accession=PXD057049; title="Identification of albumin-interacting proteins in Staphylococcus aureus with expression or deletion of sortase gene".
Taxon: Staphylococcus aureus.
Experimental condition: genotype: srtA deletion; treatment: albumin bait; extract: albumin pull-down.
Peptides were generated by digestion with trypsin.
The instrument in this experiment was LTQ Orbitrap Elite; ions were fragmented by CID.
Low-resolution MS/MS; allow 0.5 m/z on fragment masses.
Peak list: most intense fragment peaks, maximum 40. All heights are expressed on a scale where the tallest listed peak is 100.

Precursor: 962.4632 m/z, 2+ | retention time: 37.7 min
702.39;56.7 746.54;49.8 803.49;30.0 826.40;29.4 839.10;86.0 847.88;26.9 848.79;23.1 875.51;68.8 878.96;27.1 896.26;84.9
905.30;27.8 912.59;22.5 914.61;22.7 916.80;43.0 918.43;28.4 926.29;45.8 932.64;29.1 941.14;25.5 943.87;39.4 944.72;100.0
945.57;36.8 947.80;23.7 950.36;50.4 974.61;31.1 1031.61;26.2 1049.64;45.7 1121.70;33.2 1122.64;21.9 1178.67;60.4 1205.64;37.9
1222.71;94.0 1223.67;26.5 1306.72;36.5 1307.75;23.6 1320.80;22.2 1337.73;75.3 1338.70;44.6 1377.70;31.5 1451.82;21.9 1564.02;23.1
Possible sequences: {"TKDEIDTFVEKAGELND": "almost certain"}
Mods: none; Theoretical neutral mass: 1922.9109 Da; Explained intensity: 60%; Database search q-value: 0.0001; From protein: Probable glycine dehydrogenase (decarboxylating) subunit 1 (gcvPA, P64217); Organism: Staphylococcus aureus; Order taken from the database: T1-K2, D3-I5, G13-N16
Peak assignments: 746.54 [y7]; 875.51 [y8]; 974.61 [y9]; 1121.70 [y10]; 1222.71 [y11]; 1337.73 [y12]; 847.88 [y15++]; 702.39 [b6]; 803.49 [b7]; 1049.64 [b9]; 1178.67 [b10]; 1306.72 [b11]; 1377.70 [b12]; 896.26 [b16++]; 932.64 [b8-H2O]; 1031.61 [b9-H2O]; 839.10 [b15++ or y15-H2O++]; 1122.64 [y10 13C]; 1223.67 [y11 13C]; 1307.75 [b11 13C]; 1338.70 [y12 13C]